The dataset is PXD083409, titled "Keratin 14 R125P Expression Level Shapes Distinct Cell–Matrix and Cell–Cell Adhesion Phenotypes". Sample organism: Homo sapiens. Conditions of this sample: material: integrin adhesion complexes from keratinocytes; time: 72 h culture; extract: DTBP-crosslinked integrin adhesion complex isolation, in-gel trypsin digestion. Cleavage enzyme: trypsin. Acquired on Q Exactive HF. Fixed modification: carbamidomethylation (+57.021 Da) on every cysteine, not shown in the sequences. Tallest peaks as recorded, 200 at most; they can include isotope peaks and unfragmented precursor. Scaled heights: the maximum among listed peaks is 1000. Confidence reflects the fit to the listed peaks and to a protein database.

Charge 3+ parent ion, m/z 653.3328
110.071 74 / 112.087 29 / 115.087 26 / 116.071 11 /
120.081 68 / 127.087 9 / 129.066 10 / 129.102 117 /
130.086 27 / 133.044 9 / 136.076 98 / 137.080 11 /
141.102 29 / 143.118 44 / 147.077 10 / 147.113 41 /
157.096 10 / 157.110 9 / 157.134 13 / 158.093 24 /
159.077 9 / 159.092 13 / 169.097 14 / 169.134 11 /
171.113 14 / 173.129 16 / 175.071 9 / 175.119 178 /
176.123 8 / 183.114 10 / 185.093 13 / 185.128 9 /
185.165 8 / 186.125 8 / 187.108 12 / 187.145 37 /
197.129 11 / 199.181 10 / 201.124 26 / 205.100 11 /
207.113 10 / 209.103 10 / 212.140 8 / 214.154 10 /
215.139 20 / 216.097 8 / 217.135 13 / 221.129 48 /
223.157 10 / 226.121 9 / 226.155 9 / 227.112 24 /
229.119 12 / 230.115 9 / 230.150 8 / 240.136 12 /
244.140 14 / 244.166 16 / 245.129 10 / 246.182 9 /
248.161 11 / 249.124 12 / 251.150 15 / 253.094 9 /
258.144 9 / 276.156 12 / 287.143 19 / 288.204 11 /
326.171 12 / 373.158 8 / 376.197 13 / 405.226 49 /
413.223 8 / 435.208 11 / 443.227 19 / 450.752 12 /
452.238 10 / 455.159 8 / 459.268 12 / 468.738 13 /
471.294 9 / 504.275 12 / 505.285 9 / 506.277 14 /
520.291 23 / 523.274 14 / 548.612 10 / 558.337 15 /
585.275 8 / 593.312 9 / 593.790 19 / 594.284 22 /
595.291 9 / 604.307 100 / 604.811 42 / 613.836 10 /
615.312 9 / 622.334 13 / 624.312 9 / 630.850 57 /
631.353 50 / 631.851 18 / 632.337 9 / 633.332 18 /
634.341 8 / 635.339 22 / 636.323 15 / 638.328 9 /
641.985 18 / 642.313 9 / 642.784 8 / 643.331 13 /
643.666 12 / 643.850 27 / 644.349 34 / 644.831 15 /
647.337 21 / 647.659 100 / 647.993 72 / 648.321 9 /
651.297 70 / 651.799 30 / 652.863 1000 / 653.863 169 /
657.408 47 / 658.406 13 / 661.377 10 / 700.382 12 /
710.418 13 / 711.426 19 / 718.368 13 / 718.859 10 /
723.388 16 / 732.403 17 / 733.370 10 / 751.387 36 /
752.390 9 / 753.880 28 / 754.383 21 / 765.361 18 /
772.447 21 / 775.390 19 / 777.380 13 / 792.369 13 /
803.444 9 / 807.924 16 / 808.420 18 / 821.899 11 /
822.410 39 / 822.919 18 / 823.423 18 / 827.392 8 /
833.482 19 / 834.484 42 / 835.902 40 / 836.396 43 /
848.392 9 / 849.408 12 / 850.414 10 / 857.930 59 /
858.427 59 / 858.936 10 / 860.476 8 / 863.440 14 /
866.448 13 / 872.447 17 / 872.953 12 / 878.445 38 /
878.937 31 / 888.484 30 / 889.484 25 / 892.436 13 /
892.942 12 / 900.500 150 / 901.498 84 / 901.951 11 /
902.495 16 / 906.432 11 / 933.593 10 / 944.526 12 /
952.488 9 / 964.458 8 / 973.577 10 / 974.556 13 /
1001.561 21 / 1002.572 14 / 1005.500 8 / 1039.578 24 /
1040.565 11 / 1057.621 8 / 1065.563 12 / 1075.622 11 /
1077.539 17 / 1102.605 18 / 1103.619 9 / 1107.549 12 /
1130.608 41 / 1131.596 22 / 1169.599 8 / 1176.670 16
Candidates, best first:
1. SRAHAVEGQVEDVVGNLR, carrying a sodium ion in place of a proton (+21.982 Da) at an undetermined site, probability 0.90
From protein: Laminin subunit beta-3 (LAMB3, Q13751)
Position in protein: 971-988
Taxon: Homo sapiens
Neutral mass: 1956.977 Da
Labelled peaks: imm H (110.071), imm R-NH3 (112.087), y1-H2O (157.110), b3++ (158.093), y1 (175.119), y1 13C (176.123), b2-NH3 (227.112), b2 (244.140), y2 (288.204), b7++ (376.197), b4-NH3 (435.208), b4 (452.238), y4 (459.268), b9++ (468.738), b5 (523.274), y15+++ (548.612), y5 (558.337), b11-NH3++ (585.275), b11++ (593.790), y11++ (604.307), y11++ 13C (604.811), b12-NH3++ (642.784), precursor-H2O+++ (647.337), precursor-NH3+++ (647.659), precursor-NH3+++ 13C (647.993), b12++ (651.297), b12++ 13C (651.799), y6 (657.408), y6 13C (658.406), y13++ (718.368), a7 (723.388), b7-H2O (733.370), b7 (751.387), b7 13C (752.390), y14++ (753.880), y14++ 13C (754.383), y15++ (822.410), y15++ 13C (822.919), y15++ 13C2 (823.423), b16-NH3++ (827.392), b16++ (835.902), y16-NH3++ (849.408), y16++ (857.930), y16++ 13C (858.427), y16++ 13C2 (858.936), b17++ (892.436), b17++ 13C (892.942), y8-NH3 (906.432), y9-NH3 (1005.500)